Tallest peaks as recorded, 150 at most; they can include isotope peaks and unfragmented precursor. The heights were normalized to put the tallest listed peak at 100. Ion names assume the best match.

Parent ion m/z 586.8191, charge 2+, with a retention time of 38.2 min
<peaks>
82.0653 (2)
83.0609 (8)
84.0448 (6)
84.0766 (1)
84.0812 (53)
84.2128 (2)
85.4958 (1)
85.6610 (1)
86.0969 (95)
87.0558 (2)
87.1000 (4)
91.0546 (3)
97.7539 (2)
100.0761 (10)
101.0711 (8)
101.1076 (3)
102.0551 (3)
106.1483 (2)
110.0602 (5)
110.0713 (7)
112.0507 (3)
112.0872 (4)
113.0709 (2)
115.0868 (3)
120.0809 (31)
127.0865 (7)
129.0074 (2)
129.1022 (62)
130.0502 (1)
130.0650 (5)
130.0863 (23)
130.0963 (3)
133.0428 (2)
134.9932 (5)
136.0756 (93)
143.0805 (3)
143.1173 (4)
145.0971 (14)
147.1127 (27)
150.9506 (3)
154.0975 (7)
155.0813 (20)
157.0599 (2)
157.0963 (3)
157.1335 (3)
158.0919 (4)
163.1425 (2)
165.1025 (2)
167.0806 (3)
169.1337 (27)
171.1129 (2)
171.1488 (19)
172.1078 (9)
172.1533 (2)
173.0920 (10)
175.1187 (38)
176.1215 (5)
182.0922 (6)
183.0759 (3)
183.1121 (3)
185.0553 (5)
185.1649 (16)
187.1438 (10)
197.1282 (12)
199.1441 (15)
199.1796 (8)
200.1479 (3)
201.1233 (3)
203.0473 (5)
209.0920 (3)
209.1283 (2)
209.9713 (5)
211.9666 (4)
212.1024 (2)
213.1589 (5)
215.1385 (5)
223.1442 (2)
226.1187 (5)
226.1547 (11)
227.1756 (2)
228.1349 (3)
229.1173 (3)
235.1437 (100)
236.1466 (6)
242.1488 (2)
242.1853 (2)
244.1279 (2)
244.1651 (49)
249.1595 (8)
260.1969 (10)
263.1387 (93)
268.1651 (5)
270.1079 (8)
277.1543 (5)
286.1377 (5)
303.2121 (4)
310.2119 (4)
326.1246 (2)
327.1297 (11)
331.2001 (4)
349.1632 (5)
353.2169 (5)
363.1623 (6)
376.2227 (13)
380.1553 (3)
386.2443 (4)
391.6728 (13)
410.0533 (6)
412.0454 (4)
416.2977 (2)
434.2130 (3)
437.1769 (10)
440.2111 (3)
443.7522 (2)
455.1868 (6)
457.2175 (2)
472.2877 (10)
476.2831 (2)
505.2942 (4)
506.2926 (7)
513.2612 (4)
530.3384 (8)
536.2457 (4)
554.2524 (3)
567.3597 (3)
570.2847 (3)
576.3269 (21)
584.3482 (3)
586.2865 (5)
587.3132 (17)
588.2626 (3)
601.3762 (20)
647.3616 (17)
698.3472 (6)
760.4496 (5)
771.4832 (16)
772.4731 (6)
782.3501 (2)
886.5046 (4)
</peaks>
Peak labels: 147.11 y1 | 244.17 y2 | 513.26 y5 | 570.28 y6 | 698.35 y8 | 263.14 b2 | 376.22 b3 | 129.10 y1-H2O | 130.09 y1-NH3 | 226.15 y2-H2O | 235.14 a2 | 212.10 int. GPG | 226.12 int. AGP | 228.13 int. VGA | 270.11 int. PGD | 327.13 int. GPGD | 84.08 imm. K-NH3 | 86.10 imm. L/I | 101.11 imm. K | 136.08 imm. Y | 87.10 imm. L/I+i | 236.15 a2+i
Candidate: VYLVGAGPGDPK (secure)
Modified residues: none; Elemental formula: C54H85N13O16; Share of listed intensity explained: 48%; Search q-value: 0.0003; Neutral mass: 1171.624 Da; Residues whose order the peaks leave open: V1-Y2, G5-A6, P8-D10

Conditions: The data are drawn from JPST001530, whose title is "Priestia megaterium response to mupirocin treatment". The sample under study is from Priestia megaterium NBRC 15308 = ATCC 14581. The sample: strain: NBRC 15308 (ATCC 14581). For digestion, trypsin was used. What were the spectra measured on? Q Exactive.